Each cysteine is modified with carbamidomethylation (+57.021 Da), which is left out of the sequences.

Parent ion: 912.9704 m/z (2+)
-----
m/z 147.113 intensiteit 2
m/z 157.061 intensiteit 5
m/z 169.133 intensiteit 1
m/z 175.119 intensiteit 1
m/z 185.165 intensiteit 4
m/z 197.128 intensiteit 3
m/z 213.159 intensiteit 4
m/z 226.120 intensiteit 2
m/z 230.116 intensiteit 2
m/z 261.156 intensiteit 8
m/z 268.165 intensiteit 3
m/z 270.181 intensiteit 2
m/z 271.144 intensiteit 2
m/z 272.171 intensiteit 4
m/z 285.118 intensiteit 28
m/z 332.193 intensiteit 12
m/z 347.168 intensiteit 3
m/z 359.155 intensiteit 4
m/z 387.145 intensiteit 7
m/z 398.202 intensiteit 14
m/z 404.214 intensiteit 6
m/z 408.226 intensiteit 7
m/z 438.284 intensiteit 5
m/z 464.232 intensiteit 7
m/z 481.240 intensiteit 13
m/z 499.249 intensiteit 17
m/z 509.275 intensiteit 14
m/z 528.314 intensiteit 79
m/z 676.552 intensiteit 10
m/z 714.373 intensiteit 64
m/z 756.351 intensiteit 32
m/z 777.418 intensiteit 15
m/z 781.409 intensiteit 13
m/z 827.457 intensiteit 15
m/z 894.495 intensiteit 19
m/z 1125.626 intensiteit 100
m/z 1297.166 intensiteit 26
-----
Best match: [+27.9949]-GAQLTQEELLGEPVAGGK [90%]
Formula: C78H129N21O29; Calculated mass: 1823.9265 Da; Precursor error: -0.1 ppm; Bond coverage: 11 of 17; Protein: YdbS-like PH domain-containing protein (CHLRE_08g358540v5, A0A2K3DG80); Location: 223-240; Species: Chlamydomonas reinhardtii
Peak identities:
147.113,y1
157.061,b2
169.133,internal-PV-CO
197.128,internal-PV
261.156,y3
268.165,internal-PVA
285.118,b3
332.193,y4
359.155,internal-TQE
398.202,b4
481.240,b5-H2O
499.249,b5
528.314,y6
714.373,y8
756.351,b7
827.457,y9

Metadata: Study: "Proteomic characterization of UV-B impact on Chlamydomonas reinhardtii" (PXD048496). Species: Chlamydomonas reinhardtii. Experimental condition: material: cells, membrane-enriched pellet; treatment: UV-B; time: 16 h; medium: High Salt Medium. The proteins had been digested by trypsin. What were the spectra measured on? Q Exactive HF.